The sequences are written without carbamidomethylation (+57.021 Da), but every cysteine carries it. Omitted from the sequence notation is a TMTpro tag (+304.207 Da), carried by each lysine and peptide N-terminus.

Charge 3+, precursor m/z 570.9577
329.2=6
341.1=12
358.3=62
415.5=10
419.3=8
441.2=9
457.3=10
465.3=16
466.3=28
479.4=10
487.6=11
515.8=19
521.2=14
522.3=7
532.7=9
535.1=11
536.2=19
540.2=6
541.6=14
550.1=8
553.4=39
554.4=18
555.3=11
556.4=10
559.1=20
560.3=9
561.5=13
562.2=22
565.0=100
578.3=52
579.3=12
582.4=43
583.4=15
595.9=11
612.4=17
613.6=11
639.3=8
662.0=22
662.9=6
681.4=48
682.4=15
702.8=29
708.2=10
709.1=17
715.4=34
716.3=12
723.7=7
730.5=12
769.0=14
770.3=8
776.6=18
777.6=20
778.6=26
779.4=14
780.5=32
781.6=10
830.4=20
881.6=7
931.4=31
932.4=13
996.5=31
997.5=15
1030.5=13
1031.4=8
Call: NYVVTDHGSCVR (confidence 99%)
Molecular formula: C66[13C]7H116N20[15N]2O23S; Theoretical neutral mass: 1709.8480 Da; Precursor error: +1.9 ppm; Bond coverage: 10 of 11; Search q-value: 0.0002; Organism: Homo sapiens; Residues the ladder does not order: C10-V11
Identified fragments:
| m/z | ion |
|---|---|
| 565.0 | prec-H2O+++ |
| 358.3 | y6++ |
| 578.3 | y5 |
| 681.4 | b3 |
| 582.4 | b2 |
| 715.4 | y6 |
| 780.5 | b4 |
| 931.4 | y8 |
| 996.5 | b6 |
| 466.3 | y8++ |
| 830.4 | y7 |
| 515.8 | y9++ |
| 682.4 | b3 13C |
| 997.5 | b6 13C |
| 583.4 | b2 13C |
| 769.0 | b11++ |
| 521.2 | y4 |
| 1030.5 | y9 |
| 932.4 | y8 13C |
| 716.3 | y6 13C |
| 579.3 | y5 13C |
| 595.9 | b8++ |
| 781.6 | b4 13C |
| 419.3 | b1 |
| 1031.4 | y9 13C |
| 639.3 | b9++ |
| 881.6 | b5 |

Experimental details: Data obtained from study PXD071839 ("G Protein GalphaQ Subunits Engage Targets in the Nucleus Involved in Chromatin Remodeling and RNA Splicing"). The sample material stems from Homo sapiens. The digesting enzyme was trypsin. Which instrument and fragmentation? Orbitrap Fusion and CID. The fragment scans are low resolution (about ±0.5 m/z).